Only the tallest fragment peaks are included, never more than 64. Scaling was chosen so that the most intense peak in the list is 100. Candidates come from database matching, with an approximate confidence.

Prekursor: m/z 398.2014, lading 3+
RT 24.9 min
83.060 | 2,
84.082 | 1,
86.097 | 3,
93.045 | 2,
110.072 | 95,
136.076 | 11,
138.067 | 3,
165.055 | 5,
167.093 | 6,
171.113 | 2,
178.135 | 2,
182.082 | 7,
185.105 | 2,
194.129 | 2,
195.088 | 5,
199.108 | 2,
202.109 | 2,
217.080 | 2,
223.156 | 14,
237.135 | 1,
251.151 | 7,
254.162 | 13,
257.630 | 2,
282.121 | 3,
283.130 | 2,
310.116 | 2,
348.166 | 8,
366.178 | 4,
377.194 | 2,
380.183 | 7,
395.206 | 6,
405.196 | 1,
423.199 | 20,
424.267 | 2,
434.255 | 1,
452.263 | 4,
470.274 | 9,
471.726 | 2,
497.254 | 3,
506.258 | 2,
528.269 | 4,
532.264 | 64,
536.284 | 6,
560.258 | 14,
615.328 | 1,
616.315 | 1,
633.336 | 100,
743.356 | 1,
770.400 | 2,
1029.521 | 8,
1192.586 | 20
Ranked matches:
* HIDGHPRPTY (99%)
Modifications: none | Monoisotopic mass: 1191.5785 Da | Error: +3.2 ppm | Explained intensity: 89% | Cleavages seen: 9 of 9 | Source protein: Inactive tyrosine-protein kinase 7 (PTK7, Q13308) | Precursor neutral mass: 1191.582 Da
Peak labels: {"y5": 633.336, "immonium H": 110.072, "a5": 532.264, "b4": 423.199, "parent": 1192.586, "b5": 560.258, "a2": 223.156, "internal PR": 254.162, "immonium Y": 136.076, "b3-H2O": 348.166, "b2": 251.151, "y3": 380.183, "y1": 182.082, "y4": 536.284, "internal GH-CO": 167.093, "a4": 395.206, "internal GH": 195.088, "internal PRPT": 452.263, "b3": 366.178, "y9++": 528.269, "b9-H2O++": 497.254, "immonium L/I": 86.097, "internal PT": 199.108, "y8++": 471.726, "b9++": 506.258, "internal PT-CO": 171.113, "internal DGH": 310.116, "y2": 283.130, "y6": 770.400, "y5-H2O": 615.328, "y5-NH3": 616.315}

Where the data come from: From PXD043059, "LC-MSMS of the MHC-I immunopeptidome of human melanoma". This sample is of Homo sapiens origin. Sample details: extract: MHC class I immunoprecipitated peptides. The analysis was done without digesting the sample with a protease. MS instrument: orbitrap.